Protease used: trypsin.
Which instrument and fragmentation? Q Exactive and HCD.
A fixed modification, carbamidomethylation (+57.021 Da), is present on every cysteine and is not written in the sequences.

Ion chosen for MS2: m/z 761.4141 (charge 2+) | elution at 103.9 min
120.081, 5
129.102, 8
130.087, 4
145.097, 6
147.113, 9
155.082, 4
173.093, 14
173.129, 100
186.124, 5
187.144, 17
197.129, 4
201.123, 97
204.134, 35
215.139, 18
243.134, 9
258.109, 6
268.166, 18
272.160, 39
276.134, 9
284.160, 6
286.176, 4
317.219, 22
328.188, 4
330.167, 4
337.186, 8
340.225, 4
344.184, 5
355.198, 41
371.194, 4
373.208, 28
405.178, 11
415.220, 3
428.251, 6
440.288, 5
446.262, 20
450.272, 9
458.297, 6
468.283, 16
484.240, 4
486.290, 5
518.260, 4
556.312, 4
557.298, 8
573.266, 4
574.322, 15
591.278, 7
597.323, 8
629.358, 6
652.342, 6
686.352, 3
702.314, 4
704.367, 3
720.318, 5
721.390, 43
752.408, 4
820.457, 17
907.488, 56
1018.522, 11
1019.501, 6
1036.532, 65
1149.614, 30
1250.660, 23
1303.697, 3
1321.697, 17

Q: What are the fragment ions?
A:
imm F: 120.081
y1-H2O: 129.102
y1-NH3: 130.087
internal AT-CO: 145.097
y1: 147.113
internal AT-H2O: 155.082
internal AT: 173.093
a2: 173.129
y2-H2O: 186.124
internal TL-CO: 187.144
internal TL-H2O: 197.129
b2: 201.123
y2: 204.134
internal TL: 215.139
internal LE: 243.134
internal QE: 258.109
internal LAT-H2O: 268.166
b3: 272.160
internal FQ: 276.134
internal LAT: 286.176
y3: 317.219
internal LES: 330.167
internal TLE: 344.184
b4-H2O: 355.198
internal QEL: 371.194
b4: 373.208
internal FQE: 405.178
internal ATLE: 415.220
y4-H2O: 428.251
y4: 446.262
a5: 458.297
b5-H2O: 468.283
b5: 486.290
internal FQEL: 518.260
y5-H2O: 556.312
y5-NH3: 557.298
y5: 574.322
b6-H2O: 597.323
y12-H2O++: 652.342
y6-NH3: 704.367
y6: 721.390
precursor-H2O++: 752.408
y7: 820.457
y8: 907.488
y9-H2O: 1018.522
y9-NH3: 1019.501
y9: 1036.532
y10: 1149.614
y11: 1250.660
y12-H2O: 1303.697
y12: 1321.697

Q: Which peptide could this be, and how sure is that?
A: SLATLESVFQELGK
Chance of being right: 0.99

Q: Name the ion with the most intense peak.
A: Identity of m/z 173.129: a2 - the first 2 residues (SL), charge 1+, minus CO.

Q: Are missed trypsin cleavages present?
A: There are none.

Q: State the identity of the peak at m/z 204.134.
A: mz=204.134; ion=y2; description=the last 2 residues (GK), charge 1+